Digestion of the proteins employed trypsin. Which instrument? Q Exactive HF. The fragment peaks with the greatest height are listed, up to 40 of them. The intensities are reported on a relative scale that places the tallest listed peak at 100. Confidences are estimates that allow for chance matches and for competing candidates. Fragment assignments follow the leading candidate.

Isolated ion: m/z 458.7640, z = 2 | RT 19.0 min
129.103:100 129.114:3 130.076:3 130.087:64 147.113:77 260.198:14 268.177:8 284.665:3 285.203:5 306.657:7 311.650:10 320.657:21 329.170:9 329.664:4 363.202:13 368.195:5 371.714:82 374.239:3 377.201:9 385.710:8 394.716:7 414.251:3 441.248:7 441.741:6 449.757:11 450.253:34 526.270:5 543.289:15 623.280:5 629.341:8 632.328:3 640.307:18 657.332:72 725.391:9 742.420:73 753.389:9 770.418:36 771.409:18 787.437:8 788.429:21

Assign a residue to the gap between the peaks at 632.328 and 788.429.
The residue matching the gap of 156.101 is arginine (R), residue mass 156.101.

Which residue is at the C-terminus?
Residue: lysine (K).

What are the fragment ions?
147.113 y1 +K, 260.198 y2 +L, 374.239 y3 +N, 632.328 y5 +EE, 788.429 y6 +R, 394.716 y6 2+, 285.203 b2 +KR, 414.251 b3 +E, 543.289 b4 +E, 657.332 b5 +N, 329.170 b5 2+, 770.418 b6 +L, 385.710 b6 2+, 129.103 y1-H2O, 130.087 y1-NH3, 771.409 y6-NH3, 268.177 b2-NH3, 526.270 b4-NH3, 640.307 b5-NH3, 320.657 b5-NH3 2+, 753.389 b6-NH3, 377.201 b6-NH3 2+, 629.341 a5, 742.420 a6, 449.757 prec-H2O 2+, 450.253 prec-NH3 2+, 129.114 immonium R

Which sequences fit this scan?
KREENLK 99%

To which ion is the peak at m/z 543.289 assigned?
The peak at m/z 543.289 is b4: the first 4 residues (KREE), charge 1+.